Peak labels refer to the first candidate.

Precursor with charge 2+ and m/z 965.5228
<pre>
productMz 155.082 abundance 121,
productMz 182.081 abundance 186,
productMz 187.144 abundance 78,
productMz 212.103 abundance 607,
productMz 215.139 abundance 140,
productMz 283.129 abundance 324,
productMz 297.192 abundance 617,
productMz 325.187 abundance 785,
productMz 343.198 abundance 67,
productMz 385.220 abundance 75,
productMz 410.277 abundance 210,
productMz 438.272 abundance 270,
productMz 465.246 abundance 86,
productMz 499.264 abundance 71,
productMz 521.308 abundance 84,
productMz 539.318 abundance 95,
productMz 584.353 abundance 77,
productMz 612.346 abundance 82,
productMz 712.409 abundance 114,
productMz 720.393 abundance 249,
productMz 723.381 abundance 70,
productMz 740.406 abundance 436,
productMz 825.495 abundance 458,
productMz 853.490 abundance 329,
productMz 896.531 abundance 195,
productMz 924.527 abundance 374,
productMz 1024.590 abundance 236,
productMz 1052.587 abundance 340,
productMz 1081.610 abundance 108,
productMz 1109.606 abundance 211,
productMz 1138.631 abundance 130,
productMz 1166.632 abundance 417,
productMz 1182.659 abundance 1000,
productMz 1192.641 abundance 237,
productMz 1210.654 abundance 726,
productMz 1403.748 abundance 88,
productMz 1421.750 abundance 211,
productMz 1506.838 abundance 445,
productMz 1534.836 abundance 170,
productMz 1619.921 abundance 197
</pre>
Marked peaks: 182.081 (y1+), 283.129 (y2+), 720.393 (y7+), 385.220 (b3+), 499.264 (b4+), 612.346 (b5+), 740.406 (b6+), 853.490 (b7+), 924.527 (b8+), 1052.587 (b9+), 1109.606 (b10+), 1210.654 (b11+), 1421.750 (b14+), 1534.836 (b15+), 723.381 (b6-NH3+), 1192.641 (b11-H2O+), 1403.748 (b14-H2O+), 584.353 (a5+), 712.409 (a6+), 825.495 (a7+), 896.531 (a8+), 1024.590 (a9+), 1081.610 (a10+), 1182.659 (a11+), 1506.838 (a15+), 212.103 (internal PGG), 325.187 (internal PGGL), 438.272 (internal PGGLI), 539.318 (internal PGGLIT)
Sequence: LDRNLQIAQGTPGGLITY
Estimated confidence: 99%
PTMs: none | Chemical formula: C85H140N24O27 | Mass error: -0.5 ppm | Matched intensity: 80% | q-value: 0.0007 | Species: Caenorhabditis elegans | Neutral mass: 1929.031 Da

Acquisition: Source organism: Caenorhabditis elegans. The sample: strain: syp-4::ha(ie29); gfp::cosa-1(meIs8); genotype: HA-tagged SYP-4, GFP-tagged COSA-1; material: meiotic nuclei from germline; time: young adult (48 hours after L1); medium: peptone-enriched nematode growth medium with E. coli OP50; treatment: bait: anti-HA antibody (SYP-4::HA); extract: anti-HA immunoprecipitation, in-gel digestion. Proteolysis was carried out with chymotrypsin.